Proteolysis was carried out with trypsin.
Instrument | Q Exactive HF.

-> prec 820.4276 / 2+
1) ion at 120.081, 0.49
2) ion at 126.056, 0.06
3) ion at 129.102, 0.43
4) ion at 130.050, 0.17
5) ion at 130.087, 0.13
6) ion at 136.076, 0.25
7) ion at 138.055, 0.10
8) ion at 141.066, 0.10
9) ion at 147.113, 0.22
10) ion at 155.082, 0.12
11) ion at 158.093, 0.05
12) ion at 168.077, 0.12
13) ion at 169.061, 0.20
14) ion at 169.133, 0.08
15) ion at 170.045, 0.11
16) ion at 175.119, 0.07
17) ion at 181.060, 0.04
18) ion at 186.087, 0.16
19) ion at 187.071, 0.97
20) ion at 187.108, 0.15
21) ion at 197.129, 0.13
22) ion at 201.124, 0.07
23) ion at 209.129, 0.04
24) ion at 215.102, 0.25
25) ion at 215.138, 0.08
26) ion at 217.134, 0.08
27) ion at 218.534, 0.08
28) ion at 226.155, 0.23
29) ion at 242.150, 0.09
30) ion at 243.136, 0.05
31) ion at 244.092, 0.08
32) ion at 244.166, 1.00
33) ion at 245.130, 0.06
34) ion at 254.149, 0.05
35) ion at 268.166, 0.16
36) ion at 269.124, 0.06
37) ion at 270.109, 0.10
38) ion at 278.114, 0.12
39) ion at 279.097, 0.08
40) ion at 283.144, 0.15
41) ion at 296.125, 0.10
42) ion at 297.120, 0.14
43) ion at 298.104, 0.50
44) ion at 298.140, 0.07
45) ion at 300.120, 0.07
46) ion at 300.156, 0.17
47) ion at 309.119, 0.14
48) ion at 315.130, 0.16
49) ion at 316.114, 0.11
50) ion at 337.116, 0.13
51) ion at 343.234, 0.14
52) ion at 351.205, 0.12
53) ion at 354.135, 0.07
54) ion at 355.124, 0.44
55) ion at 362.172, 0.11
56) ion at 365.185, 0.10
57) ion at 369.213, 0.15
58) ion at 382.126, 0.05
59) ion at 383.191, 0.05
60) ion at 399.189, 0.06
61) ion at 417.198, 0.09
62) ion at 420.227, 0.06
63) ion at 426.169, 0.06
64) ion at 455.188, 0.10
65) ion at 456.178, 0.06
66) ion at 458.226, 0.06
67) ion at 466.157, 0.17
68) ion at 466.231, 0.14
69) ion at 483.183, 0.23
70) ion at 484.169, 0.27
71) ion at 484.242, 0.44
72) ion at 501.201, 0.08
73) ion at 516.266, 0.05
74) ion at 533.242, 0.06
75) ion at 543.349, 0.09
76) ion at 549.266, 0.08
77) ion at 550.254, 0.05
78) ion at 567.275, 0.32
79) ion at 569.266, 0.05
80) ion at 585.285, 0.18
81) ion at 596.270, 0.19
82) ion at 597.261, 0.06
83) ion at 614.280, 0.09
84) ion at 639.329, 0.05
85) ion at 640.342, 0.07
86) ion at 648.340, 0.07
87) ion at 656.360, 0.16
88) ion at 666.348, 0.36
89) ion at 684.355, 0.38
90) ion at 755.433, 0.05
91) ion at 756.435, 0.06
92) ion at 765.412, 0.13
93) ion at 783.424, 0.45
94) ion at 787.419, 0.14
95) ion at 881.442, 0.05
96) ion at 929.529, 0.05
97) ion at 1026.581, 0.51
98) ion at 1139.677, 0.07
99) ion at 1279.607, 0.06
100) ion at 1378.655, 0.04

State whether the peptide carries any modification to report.
No, nothing to report.

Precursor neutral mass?
It is 1638.841 Da, since (m/z − 1.00728) × 2 gives that value.

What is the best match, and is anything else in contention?
QGEGELPGLTDTVVPK
Match confidence: near certain, 99%

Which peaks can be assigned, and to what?
244.166 -> y2+; 1026.581 -> y10+; 298.104 -> b3-NH3+; 484.242 -> int. PGLTD; 355.124 -> b4-NH3+; 129.102 -> y1-H2O+; 484.169 -> b5-NH3+; 483.183 -> b5-H2O+; 226.155 -> y2-H2O+; 147.113 -> y1+; 169.061 -> b2-NH3+; 596.270 -> b6-H2O+; 585.285 -> int. PGLTDT; 300.156 -> int. GEL; 315.130 -> b3+; 186.087 -> b2+; 268.166 -> int. LPG; 369.213 -> int. PGLT; 297.120 -> b3-H2O+; 343.234 -> y3+; 130.087 -> y1-NH3+; 168.077 -> b2-H2O+; 316.114 -> int. EGE; 614.280 -> b6+; 417.198 -> int. TDTV; 543.349 -> y5+; 244.092 -> int. GEG; 501.201 -> b5+; 1139.677 -> y11+; 354.135 -> b4-H2O+; 597.261 -> b6-NH3+; 1279.607 -> b13-H2O+; 158.093 -> a2+; 929.529 -> y9+; 881.442 -> b9+

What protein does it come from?
40S ribosomal protein S6 (An04g05850, A0A254TUX1, Aspergillus niger), residues 116 to 131; number of other genes with the same peptide: 3.

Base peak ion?
At m/z 244.166: y2+, corresponding to the last 2 residues (PK), charge 1+.

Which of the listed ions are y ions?
y1, y2, y3, y5, y9, y10 and y11.